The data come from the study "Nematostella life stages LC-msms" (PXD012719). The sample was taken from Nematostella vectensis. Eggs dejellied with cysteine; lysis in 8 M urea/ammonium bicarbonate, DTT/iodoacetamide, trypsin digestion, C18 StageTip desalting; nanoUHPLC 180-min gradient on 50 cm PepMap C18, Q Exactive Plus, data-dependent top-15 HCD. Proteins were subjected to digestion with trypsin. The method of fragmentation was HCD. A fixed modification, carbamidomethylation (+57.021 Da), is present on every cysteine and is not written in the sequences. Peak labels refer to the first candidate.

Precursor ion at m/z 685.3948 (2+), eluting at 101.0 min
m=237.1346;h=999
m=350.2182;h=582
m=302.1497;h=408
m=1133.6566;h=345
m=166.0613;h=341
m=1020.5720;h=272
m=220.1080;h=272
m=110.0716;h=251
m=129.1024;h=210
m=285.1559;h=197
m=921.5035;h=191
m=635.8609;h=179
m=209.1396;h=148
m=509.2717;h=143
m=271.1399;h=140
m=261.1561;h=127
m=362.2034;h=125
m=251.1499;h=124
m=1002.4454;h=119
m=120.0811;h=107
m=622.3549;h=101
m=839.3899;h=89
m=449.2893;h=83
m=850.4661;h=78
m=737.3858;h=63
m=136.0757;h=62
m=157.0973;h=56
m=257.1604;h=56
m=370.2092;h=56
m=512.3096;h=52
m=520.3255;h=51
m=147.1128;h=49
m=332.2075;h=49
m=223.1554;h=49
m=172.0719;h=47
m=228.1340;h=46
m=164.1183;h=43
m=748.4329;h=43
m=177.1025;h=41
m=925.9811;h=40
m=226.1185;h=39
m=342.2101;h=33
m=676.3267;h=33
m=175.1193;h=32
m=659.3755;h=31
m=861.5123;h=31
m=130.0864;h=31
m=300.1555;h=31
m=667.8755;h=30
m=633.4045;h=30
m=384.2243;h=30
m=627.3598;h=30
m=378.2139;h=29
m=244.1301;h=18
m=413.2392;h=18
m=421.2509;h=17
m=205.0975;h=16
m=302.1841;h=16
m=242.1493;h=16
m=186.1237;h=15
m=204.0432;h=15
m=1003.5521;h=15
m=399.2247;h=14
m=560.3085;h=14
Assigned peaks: 110.0716 = immonium H; 120.0811 = immonium F; 129.1024 = y1-18; 130.0864 = y1-17; 147.1128 = y1; 209.1396 = a2; 223.1554 = internal HL-28; 237.1346 = b2; 244.1301 = y2-17; 251.1499 = internal HL; 261.1561 = y2; 300.1555 = internal ALD; 332.2075 = b3-18; 350.2182 = b3; 362.2034 = y3; 399.2247 = internal VALD; 413.2392 = internal ALDI; 449.2893 = b4; 509.2717 = y4; 520.3255 = b5; 622.3549 = y5; 633.4045 = b6; 635.8609 = y11^2; 737.3858 = y6; 748.4329 = b7; 850.4661 = y7; 861.5123 = b8; 921.5035 = y8; 1003.5521 = y9-17; 1020.5720 = y9; 1133.6566 = y10
Candidate peptides: {"VHLVALDIFTNK": "confident, 99%"}
Chemical formula: C64H104N16O17
Monoisotopic mass: 1368.7765 Da
Mass error: -1.1 ppm
Intensity explained: 65%
Bonds covered: 11 of 11
Organism: Nematostella vectensis
Measured neutral mass: 1368.775 Da